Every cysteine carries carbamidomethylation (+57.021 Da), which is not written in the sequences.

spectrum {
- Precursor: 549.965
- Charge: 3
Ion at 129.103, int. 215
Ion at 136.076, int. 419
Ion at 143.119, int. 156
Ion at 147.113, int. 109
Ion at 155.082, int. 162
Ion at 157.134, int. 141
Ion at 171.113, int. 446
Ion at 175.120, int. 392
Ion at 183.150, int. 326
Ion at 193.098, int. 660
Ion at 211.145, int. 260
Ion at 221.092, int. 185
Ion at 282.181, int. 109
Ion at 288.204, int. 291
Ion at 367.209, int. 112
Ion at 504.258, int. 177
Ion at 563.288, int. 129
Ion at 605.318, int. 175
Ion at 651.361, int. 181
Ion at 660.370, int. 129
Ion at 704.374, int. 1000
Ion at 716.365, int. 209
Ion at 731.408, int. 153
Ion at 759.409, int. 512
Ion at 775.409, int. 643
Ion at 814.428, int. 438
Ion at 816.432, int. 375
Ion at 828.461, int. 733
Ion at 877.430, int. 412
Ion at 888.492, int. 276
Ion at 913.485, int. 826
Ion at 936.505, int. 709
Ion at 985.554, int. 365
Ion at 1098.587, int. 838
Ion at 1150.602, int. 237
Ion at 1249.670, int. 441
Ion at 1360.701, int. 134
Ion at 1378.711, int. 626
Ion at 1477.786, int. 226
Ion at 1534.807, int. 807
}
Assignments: 175.120 -> y(1), 288.204 -> y(2), 651.361 -> y(5), 936.505 -> y(7), 1150.602 -> y(9), 1249.670 -> y(10), 1378.711 -> y(11), 1477.786 -> y(12), 1534.807 -> y(13), 171.113 -> b(2), 1360.701 -> b(12), 143.119 -> a(2)
Call: LGVEVVDERPHELR (99%)
Elemental formula: C71H118N22O23
Calculated monoisotopic mass: 1646.8740 Da
Intensity explained: 32%
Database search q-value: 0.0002
Observed mass: 1646.873 Da
Order not fixed by the main ion series: V6-D7, E8-R9, P10-E12

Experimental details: Organism: Streptomyces rimosus subsp. rimosus. Experimental condition: material: cells. enzyme=trypsin. Which instrument? Q Exactive HF. Fragment m/z values are singly charged equivalents where a charge could be assigned, and as recorded otherwise.